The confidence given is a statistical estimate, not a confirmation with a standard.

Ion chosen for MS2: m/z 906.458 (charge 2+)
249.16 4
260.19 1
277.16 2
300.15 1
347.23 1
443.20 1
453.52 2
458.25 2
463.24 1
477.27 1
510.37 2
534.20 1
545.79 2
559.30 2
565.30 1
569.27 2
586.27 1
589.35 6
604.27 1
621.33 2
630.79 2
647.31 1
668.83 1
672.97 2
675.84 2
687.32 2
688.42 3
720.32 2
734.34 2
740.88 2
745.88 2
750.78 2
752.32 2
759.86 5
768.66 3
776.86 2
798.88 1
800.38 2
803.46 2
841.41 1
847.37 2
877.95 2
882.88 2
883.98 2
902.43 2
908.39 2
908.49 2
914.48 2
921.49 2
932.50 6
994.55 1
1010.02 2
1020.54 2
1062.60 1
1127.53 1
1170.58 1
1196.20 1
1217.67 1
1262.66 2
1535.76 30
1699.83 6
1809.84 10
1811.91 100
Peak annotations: 260.19 is y2, 347.23 is y3, 589.35 is y5, 688.42 is y6, 803.46 is y7, 932.50 is y8, 1262.66 is y11, 1535.76 is y13, 277.16 is b2, 463.24 is b3, 752.32 is b6, 668.83 is b11++, 776.86 is b13++, 914.48 is y8-H2O, 565.30 is y10-H2O++, 759.86 is y13-NH3++, 841.41 is y14-NH3++, 249.16 is a2, 1811.91 is prec
Call: IYWSDSKEDVIESIK
Estimated probability: 99%
Calculated mass: 1810.8989 Da; Share of listed intensity explained: 67%; Protein: Low-density lipoprotein receptor-related protein 2 (Lrp2, A2ARV4); Protein positions: 4246-4260; Residues the ladder does not order: I1-Y2, D5-S6, I14-K15

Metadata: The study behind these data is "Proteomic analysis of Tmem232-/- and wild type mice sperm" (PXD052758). Sample source (organism): Mus musculus. Experimental condition: material: sperm from caudal epididymis; time: 8 weeks old; multiplexed genotypes: Tmem232 knockout and wild type. The protease here was trypsin. Spectra from timsTOF Pro. Fragment peaks have been charge-reduced to 1+ wherever their charge could be determined.